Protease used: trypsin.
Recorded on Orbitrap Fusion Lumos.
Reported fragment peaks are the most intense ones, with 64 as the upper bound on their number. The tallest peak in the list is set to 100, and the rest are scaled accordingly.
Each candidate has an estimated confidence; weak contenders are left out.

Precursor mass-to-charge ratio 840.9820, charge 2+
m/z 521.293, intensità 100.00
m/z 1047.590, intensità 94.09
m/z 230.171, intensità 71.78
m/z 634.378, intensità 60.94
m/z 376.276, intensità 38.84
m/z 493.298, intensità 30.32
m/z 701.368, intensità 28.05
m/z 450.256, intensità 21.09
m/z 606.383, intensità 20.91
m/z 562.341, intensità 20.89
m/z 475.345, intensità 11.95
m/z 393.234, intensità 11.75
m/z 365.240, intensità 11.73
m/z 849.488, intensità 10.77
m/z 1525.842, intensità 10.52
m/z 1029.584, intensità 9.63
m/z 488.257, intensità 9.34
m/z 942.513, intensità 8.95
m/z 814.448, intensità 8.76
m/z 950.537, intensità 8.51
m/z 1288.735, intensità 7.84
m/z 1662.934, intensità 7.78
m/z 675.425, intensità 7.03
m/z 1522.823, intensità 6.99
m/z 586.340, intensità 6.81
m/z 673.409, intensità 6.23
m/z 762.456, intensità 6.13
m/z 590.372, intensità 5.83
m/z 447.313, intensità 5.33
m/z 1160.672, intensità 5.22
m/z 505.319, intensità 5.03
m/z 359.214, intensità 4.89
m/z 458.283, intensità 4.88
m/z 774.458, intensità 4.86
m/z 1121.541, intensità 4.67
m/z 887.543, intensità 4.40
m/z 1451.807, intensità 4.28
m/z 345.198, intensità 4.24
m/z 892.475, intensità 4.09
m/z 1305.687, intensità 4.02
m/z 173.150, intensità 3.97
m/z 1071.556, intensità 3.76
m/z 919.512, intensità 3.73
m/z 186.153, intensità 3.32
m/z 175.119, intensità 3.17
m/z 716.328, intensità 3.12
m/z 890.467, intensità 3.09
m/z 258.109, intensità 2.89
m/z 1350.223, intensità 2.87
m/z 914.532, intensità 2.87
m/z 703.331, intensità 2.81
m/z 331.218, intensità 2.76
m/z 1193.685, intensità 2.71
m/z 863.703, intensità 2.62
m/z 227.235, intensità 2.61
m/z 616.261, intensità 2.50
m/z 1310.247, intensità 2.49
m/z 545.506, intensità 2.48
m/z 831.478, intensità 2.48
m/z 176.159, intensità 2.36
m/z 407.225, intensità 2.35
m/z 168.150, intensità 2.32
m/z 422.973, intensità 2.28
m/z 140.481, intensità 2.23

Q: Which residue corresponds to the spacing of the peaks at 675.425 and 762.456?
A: Gap: 87.031 | Match: serine (S) | Residue mass: 87.032

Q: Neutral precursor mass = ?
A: Take the m/z, subtract 1.00728, multiply what remains by 2, and you get 1679.949 Da.

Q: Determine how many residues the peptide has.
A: Peptide length = 12 residues.

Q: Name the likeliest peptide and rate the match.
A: (tmt)-YGAIPTSSLGEK(tmt) [0.99]

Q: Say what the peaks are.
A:
y1 +K(tmt)	376.276
y2 +E	505.319
y3 +G	562.341
y4 +L	675.425
y5 +S	762.456
y6 +S	849.488
y7 +T	950.537
y8 +P	1047.590
y9 +I	1160.672
y11 +GA	1288.735
b1 +(tmt)-Y	393.234
b2 +G	450.256
b3 +A	521.293
b4 +I	634.378
b7 +PTS	919.512
b11	1305.687
y6-H2O	831.478
y8-H2O	1029.584
a1	365.240
a3	493.298
a4	606.383
intact tag	230.171

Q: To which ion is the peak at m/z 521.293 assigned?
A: The peak at m/z 521.293 is b3: the first 3 residues (YGA), charge 1+.

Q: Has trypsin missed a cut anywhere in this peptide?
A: No site was missed.

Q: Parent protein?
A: SAM domain-containing protein (A0A8C0RHT3), residues 683 to 694; the same sequence is also encoded elsewhere (other genes: 4).